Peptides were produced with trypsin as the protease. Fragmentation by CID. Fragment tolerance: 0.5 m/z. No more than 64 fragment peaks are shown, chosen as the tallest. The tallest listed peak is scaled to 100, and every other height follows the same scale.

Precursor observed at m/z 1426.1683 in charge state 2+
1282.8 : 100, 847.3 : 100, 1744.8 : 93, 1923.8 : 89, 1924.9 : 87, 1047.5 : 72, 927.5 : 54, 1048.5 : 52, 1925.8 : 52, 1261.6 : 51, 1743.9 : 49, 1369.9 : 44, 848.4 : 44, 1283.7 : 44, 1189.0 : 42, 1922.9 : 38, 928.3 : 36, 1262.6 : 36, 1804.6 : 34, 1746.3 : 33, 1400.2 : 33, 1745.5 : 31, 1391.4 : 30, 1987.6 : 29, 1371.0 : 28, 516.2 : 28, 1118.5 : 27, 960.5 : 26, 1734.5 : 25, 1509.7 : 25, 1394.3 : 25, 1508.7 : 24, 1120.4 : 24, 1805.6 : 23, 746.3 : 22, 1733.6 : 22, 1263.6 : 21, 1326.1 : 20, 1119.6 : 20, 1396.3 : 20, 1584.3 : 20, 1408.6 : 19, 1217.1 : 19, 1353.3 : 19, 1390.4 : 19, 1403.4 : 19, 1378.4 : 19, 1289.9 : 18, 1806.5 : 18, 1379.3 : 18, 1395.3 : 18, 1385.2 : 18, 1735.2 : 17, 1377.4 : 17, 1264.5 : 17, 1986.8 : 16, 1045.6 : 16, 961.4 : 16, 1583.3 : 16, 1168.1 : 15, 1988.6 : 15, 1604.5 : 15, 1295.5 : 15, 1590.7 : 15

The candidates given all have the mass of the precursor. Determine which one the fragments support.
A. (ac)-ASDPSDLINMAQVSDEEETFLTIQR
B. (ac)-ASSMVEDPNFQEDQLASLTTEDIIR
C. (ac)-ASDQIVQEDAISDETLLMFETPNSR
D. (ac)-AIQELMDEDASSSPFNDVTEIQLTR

B ((ac)-ASSMVEDPNFQEDQLASLTTEDIIR). Looking at matched b and y ions, we get 2 for A, 15 for B, 2 for C and 3 for D.

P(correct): 0.99
Annotation: {"516.2": "y4", "746.3": "y6", "847.3": "y7", "960.5": "y8", "1047.5": "y9", "1118.5": "y10", "1045.6": "y18(2+)", "1217.1": "y21(2+)", "1282.8": "y22(2+)", "1326.1": "y23(2+)", "1369.9": "y24(2+)", "1120.4": "b10", "1377.4": "b12", "1733.6": "b15", "1804.6": "b16", "1986.8": "b18-H2O", "848.4": "y7 isotope", "961.4": "y8 isotope", "1048.5": "y9 isotope", "1119.6": "y10 isotope", "1734.5": "b15 isotope", "1805.6": "b16 isotope"}